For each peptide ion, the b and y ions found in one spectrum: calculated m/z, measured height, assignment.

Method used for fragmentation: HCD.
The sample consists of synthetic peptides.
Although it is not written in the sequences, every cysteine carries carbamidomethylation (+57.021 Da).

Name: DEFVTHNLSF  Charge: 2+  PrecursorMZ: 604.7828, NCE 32
166.086(920) y1
245.077(1000) b2
253.118(630) y2
392.145(280) b3
422.185(20) b7(2+)
478.727(20) b8(2+)
491.214(40) b4
522.243(20) b9(2+)
592.261(30) b5
617.304(120) y5
718.352(170) y6
729.320(90) b6
817.420(120) y7
843.363(390) b7
956.447(240) b8
964.489(150) y8
1043.479(90) b9

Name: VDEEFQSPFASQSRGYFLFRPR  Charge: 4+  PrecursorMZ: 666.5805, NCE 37
175.119(80) y1
215.103(660) b2
272.172(200) y2
344.145(220) b3
428.273(20) y3
473.188(100) b4
505.272(30) y12(3+)
528.293(30) y8(2+)
528.951(70) y13(3+)
575.341(80) y4
577.974(100) y14(3+)
610.325(1000) y15(3+)
639.336(510) y16(3+)
649.859(70) y10(2+)
682.022(40) y17(3+)
713.889(70) y11(2+)
731.045(60) y18(3+)
757.405(230) y12(2+)
792.923(450) y13(2+)
835.494(40) y6
866.458(440) y14(2+)
914.984(840) y15(2+)
958.500(540) y16(2+)
1022.529(140) y17(2+)
1055.578(40) y8
1096.063(40) y18(2+)

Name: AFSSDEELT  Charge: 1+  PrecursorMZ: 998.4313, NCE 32
120.066(70) y1
219.113(1000) b2
233.150(170) y2
306.145(470) b3
393.177(80) b4
491.235(70) y4
508.204(430) b5
637.246(400) b6
766.289(550) b7
879.373(160) b8

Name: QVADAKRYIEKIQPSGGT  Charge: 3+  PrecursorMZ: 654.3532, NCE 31
120.066(181) y1
177.087(96) y2
228.134(169) b2
299.171(36) b3
321.140(24) y4
418.193(590) y5
515.282(24) y10(2+)
546.252(84) y6
587.814(36) b10(2+)
674.865(48) y12(2+)
708.404(72) b12(2+)
738.912(48) y13(2+)
772.433(84) b13(2+)
774.431(241) y14(2+)
787.431(48) y8
820.960(36) b14(2+)
831.944(181) y15(2+)
864.476(48) b15(2+)
867.463(1000) y16(2+)
916.473(72) y9
916.997(96) y17(2+)
921.497(84) b17(2+)

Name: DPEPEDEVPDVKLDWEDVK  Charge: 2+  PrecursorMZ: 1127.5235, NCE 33
147.113(60) y1
213.087(200) b2
246.181(210) y2
342.130(520) b3
361.208(90) y3
490.251(60) y4
568.225(100) b5
672.346(110) y11(2+)
676.330(280) y5
683.252(80) b6
721.880(30) y12(2+)
786.401(10) y13(2+)
791.357(140) y6
812.294(230) b7
843.915(80) y14(2+)
904.441(150) y7
908.436(10) y15(2+)
911.363(270) b8
947.423(10) b16(2+)
956.962(590) y16(2+)
1021.484(30) y17(2+)
1032.536(150) y8
1070.010(250) y18(2+)
1131.604(210) y9
1222.511(30) b11
1246.631(40) y10
1343.684(1000) y11
1442.753(120) y12
1463.690(30) b13
1571.795(30) y13
1686.822(30) y14

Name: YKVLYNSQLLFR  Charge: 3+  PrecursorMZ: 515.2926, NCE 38
175.119(380) y1
218.139(30) y3(2+)
292.166(200) b2
322.187(450) y2
391.234(160) b3
434.732(30) b7(2+)
435.271(910) y3
504.318(170) b4
548.355(1000) y4
667.381(90) b5
676.414(250) y5
763.446(230) y6
781.424(40) b6
868.456(30) b7
877.489(90) y7
996.515(20) b8
1040.552(40) y8
1153.636(20) y9

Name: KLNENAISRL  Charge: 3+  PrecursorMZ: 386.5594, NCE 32
132.102(80) y1
242.186(40) b2
243.140(10) b4(2+)
244.663(10) y4(2+)
288.203(30) y2
356.229(60) b3
375.235(1000) y3
485.272(100) b4
488.319(370) y4
559.356(100) y5
599.315(50) b5
670.352(90) b6

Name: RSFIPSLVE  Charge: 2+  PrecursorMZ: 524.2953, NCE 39
148.060(620) y1
244.140(20) b2
247.129(360) y2
301.176(20) b5(2+)
391.209(160) b3
504.293(590) b4
544.298(30) y5
688.378(1000) b6
801.462(970) b7
900.530(90) b8

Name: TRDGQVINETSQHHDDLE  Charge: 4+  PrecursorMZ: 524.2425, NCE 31
148.060(260) y1
258.156(40) b2
261.145(70) y2
279.635(130) b5(2+)
329.169(90) b6(2+)
373.183(20) b3
430.204(90) b4
490.707(20) y8(2+)
491.198(10) y4
507.254(20) b9(2+)
541.231(100) y9(2+)
558.263(1000) b5
605.752(90) y10(2+)
611.942(50) b16(3+)
628.257(60) y5
657.331(910) b6
662.774(670) y11(2+)
719.316(280) y12(2+)
765.316(60) y6
768.850(70) y13(2+)
770.416(50) b7
893.375(10) y7
917.409(10) b16(2+)
980.407(60) y8
1081.454(90) y9
1210.497(20) y10
1324.540(10) y11

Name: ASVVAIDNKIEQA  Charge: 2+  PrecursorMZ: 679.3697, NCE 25
159.076(60) b2
218.114(390) y2
258.145(560) b3
347.156(130) y3
357.213(610) b4
428.250(480) b5
449.753(20) b9(2+)
460.240(20) y4
465.748(50) y8(2+)
501.267(20) y9(2+)
541.334(170) b6
550.801(100) y10(2+)
570.817(110) b11(2+)
588.335(60) y5
634.846(60) b12(2+)
656.361(70) b7
702.378(170) y6
770.404(30) b8
817.405(660) y7
898.499(100) b9
930.489(740) y8
1001.526(1000) y9
1011.583(390) b10
1100.595(300) y10
1140.626(490) b11
1199.663(20) y11

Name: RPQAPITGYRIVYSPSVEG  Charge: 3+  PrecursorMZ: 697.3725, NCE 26
205.082(150) y2
275.658(10) b5(2+)
304.150(50) y3
382.724(10) b7(2+)
488.235(110) y5
570.817(30) b10(2+)
575.267(40) y6
627.359(30) b11(2+)
663.394(40) b6
676.893(190) b12(2+)
758.425(320) b13(2+)
801.941(680) b14(2+)
893.984(740) b16(2+)
943.518(1000) b17(2+)